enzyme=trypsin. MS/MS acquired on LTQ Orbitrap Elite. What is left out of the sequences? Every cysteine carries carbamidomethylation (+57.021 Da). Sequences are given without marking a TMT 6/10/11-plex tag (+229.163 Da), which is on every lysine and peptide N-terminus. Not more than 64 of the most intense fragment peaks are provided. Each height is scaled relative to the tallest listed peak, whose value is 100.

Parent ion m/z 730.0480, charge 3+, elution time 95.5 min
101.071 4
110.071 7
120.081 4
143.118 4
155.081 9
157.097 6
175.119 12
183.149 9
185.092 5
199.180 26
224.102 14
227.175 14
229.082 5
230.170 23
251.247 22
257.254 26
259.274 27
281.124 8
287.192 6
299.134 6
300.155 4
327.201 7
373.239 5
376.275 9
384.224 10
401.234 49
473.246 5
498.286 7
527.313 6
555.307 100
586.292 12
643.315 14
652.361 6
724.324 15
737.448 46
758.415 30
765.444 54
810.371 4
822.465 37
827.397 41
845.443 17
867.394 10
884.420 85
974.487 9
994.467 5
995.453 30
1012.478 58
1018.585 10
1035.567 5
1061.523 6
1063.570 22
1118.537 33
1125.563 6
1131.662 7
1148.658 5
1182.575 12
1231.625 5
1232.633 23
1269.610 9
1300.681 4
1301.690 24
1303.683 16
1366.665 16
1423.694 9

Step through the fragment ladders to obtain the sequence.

The neutral mass of the precursor (m/z 730.0480, 3+) is 2187.122 Da.

In the y series, reading runs from the C-terminus and begins at water plus a proton (19.018):
y1 175.119: +156.101 = R
y ion 586.292: +411.173 = an unread stretch
y ion 643.315: +57.023 = G
y ion 827.397: +184.082 = a gap that fits P + S (order open)
y ion 884.420: +57.023 = G
y ion 1012.478: +128.058 = Q
y ion 1125.563: +113.085 = L/I
y ion 1182.575: +57.012 = G
y ion 1269.610: +87.035 = S
y ion 1366.665: +97.055 = P
y ion 1423.694: +57.029 = G
Beyond the last y ion, up to the whole peptide (MH+): 764.44 = an unread stretch

The b series goes from the N-terminus, and its starting value is a proton (1.007):
b1 287.192: +286.185 = G with the terminal +229.16
b2 401.234: +114.042 = N
b3 498.286: +97.052 = P
b4 555.307: +57.021 = G
b5 652.361: +97.054 = P
b6 765.444: +113.083 = L/I
b7 822.465: +57.021 = G
b ion 1063.570: +241.105 = an unread stretch

These singly charged ions give only part of the sequence: GNPGPLGPSGLQG[184.082]G[411.173]R. Read L as L or I.

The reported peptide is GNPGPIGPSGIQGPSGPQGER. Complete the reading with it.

Gap 184.082 -> PS (184.085)
Gap 411.173 -> PQGE (411.175)
Calculated mass 2187.124 Da; observed 2187.122 Da.

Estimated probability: 99%
Identified fragments: 175.119 (y1+) | 586.292 (y5+) | 643.315 (y6+) | 827.397 (y8+) | 884.420 (y9+) | 1012.478 (y10+) | 1125.563 (y11+) | 1182.575 (y12+) | 1269.610 (y13+) | 1366.665 (y14+) | 1423.694 (y15+) | 287.192 (b1+) | 401.234 (b2+) | 498.286 (b3+) | 555.307 (b4+) | 652.361 (b5+) | 765.444 (b6+) | 822.465 (b7+) | 1063.570 (b10+) | 810.371 (y8-NH3+) | 867.394 (y9-NH3+) | 994.467 (y10-H2O+) | 995.453 (y10-NH3+) | 373.239 (a2+) | 527.313 (a4+) | 737.448 (a6+) | 155.081 (int(PG)) | 157.097 (int(PS-CO)) | 185.092 (int(PS)) | 299.134 (int(GPSG)) | 101.071 (immonium Q) | 230.170 (whole tag)